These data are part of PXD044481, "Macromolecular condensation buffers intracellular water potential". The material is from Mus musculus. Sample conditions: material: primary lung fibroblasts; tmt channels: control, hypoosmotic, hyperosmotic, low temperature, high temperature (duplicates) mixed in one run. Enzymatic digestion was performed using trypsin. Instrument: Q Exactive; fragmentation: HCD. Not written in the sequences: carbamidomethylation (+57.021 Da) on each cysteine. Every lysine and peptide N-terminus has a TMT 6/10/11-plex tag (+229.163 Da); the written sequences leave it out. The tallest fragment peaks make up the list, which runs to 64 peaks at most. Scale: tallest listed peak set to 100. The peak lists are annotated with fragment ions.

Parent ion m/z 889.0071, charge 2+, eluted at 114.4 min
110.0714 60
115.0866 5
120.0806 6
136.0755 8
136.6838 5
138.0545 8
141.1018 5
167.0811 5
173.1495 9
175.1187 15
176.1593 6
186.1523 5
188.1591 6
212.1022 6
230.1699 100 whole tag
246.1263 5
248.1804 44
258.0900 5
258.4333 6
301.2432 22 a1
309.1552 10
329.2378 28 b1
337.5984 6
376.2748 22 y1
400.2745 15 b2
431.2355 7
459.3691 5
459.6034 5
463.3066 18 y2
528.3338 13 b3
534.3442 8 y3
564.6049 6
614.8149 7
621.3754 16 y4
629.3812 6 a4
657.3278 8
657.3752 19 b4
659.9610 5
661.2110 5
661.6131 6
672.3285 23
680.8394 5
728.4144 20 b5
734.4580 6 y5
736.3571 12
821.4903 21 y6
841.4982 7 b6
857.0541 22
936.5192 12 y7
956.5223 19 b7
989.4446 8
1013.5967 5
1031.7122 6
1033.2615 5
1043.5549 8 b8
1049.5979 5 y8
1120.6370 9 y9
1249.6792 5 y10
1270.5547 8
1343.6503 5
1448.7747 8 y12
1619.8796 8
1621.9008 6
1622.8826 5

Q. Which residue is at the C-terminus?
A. Lysine [K].

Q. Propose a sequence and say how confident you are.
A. VAQEAIDSLSASK (99%)

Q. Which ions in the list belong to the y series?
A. y1, y2, y3, y4, y5, y6, y7, y8, y9, y10 and y12.

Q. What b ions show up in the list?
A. b1, b2, b3, b4, b5, b6, b7 and b8.